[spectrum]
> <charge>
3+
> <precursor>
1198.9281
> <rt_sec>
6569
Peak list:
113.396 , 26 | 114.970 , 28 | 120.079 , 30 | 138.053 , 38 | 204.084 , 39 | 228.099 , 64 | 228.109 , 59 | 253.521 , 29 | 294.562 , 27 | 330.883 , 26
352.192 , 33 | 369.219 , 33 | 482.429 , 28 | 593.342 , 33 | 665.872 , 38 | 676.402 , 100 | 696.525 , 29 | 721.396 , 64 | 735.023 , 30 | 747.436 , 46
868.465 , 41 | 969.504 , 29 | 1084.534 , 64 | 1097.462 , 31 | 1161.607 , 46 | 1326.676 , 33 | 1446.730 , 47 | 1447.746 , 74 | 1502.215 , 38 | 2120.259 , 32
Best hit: [TMT6plex]-LSYGAFTN[Deamidated]QIFASTSTDLPTSPTSEAPPLPPR isolated at M+1
Chance of being right: 0.75
Alternative assignments: [TMT6plex]-LSYGAFTN[Deamidated]Q[Deamidated]IFASTSTDLPTSPTSEAPPLPPR 0.10
Either deamidation, or the instrument picked a heavier isotope.
Taxon: Mus musculus
Assignments, assuming the first:
120.08  imm(F)
352.19  y3-NH3+
369.22  y3+
593.34  b3+
676.40  y6+
721.40  b5+
747.44  y7+
868.47  b6+
969.50  b7+
1084.53  b8+
1161.61  y11+
1446.73  y14+

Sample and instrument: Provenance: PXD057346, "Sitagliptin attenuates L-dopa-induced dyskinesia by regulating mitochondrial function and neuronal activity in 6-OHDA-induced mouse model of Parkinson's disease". Sampled organism(s): Mus musculus. Sample details: run type: fraction series; material: striatum; mixed conditions: vehicle + L-dopa and sitagliptin + L-dopa; fraction: fraction 05. Peptides were produced with trypsin as the protease. MS2 spectra: HCD, acquired on Orbitrap Exploris 240.